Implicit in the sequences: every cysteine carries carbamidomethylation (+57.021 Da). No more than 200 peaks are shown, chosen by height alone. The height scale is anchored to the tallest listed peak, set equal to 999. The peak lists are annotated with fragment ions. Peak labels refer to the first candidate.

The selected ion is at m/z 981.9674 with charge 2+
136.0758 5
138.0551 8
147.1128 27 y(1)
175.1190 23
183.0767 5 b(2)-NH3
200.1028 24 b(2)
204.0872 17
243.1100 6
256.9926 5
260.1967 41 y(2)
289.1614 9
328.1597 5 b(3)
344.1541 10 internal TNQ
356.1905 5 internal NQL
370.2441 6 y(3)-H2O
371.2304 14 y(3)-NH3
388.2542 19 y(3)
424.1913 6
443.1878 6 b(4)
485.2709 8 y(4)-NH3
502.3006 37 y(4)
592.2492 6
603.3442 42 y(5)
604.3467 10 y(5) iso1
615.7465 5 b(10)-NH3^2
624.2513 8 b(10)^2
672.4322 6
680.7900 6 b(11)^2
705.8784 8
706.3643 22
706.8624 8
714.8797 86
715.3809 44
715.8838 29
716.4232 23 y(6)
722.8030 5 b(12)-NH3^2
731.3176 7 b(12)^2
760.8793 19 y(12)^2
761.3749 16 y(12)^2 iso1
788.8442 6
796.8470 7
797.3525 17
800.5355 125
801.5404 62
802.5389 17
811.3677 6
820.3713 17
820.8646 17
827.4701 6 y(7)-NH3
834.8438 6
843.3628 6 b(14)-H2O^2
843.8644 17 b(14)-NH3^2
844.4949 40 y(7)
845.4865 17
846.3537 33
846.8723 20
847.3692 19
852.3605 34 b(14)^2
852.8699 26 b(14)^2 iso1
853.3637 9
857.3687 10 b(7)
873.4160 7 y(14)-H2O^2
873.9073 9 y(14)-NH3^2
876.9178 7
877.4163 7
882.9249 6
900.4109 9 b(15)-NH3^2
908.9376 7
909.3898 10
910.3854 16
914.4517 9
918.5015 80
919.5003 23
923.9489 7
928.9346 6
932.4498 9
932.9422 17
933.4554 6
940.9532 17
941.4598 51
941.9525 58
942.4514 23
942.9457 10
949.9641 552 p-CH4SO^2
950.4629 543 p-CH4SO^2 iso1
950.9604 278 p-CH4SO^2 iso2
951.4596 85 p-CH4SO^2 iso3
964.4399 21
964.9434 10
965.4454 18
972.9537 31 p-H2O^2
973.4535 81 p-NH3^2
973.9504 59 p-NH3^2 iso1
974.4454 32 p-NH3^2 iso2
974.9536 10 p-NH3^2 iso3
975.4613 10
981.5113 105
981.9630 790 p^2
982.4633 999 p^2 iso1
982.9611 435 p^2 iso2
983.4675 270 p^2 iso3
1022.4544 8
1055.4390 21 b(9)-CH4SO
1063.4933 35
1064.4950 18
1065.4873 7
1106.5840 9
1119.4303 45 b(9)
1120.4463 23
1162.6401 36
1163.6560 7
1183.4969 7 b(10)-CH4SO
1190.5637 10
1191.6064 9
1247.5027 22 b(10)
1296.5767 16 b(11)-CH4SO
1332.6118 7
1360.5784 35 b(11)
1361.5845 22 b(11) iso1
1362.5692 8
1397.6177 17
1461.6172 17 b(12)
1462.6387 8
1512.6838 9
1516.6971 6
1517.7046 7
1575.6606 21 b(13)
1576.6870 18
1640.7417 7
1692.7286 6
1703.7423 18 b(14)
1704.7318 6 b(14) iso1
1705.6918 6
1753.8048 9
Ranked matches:
#1 AQQDEERM[Oxidation]DQLTNQLK [99%]
Modified residues: oxidation on M8 | Calculated mass: 1961.9113 Da | Share of listed intensity explained: 77% | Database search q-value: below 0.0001 | Source protein: Tropomyosin-1 (100113505, A0A7M7TD49) | Residues: 134-149 | Taxon: Nasonia vitripennis | Residues the ladder does not order: A1-Q2, E5-R7, M8-D9

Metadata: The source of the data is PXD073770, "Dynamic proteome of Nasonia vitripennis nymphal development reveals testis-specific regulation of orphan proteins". The sample was prepared from Nasonia vitripennis. Proteins were cut into peptides with trypsin. For these measurements the instrument was Q Exactive HF.